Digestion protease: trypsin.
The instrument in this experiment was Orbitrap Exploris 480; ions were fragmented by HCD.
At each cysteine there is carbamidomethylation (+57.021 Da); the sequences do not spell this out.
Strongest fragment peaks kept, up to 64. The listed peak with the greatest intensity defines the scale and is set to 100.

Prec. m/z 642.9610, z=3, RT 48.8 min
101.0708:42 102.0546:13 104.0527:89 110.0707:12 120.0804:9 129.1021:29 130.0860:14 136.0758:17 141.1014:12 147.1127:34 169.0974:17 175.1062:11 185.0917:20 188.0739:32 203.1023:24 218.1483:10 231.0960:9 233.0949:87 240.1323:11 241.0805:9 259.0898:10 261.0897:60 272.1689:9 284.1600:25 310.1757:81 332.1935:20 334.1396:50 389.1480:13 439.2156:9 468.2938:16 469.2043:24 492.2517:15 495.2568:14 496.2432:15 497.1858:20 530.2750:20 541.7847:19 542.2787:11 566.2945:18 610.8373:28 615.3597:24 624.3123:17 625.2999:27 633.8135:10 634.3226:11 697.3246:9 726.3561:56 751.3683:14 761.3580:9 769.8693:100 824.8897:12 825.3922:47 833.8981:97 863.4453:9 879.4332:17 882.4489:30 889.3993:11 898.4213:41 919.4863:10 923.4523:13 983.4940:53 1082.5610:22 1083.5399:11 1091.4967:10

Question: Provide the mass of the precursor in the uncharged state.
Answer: Multiplying (m/z − 1.00728) by 3 gives a neutral mass of 1925.861 Da.

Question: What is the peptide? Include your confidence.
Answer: MEQSGFRPDQGQAYGGAK (confident)

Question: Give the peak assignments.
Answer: 769.8693 -> y15²⁺ | 833.8981 -> y16²⁺ | 104.0527 -> M immonium | 233.0949 -> a2 | 261.0897 -> b2 | 726.3561 -> y14²⁺ | 825.3922 -> y16-NH3²⁺ | 101.0708 -> Q immonium | 898.4213 -> y17²⁺ | 147.1127 -> y1 | 129.1021 -> y1-H2O | 332.1935 -> y4 | 566.2945 -> y6 | 879.4332 -> y9 | 624.3123 -> y12²⁺ | 136.0758 -> Y immonium | 130.0860 -> y1-NH3 | 495.2568 -> y5 | 751.3683 -> y8 | 389.1480 -> b3 | 102.0546 -> E immonium | 824.8897 -> y16-H2O²⁺ | 218.1483 -> y2 | 1091.4967 -> y11 | 120.0804 -> F immonium | 761.3580 -> y15-NH3²⁺

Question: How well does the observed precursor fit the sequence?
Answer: The theoretical value, m/z 642.9636, yields a relative error of -4.1 ppm.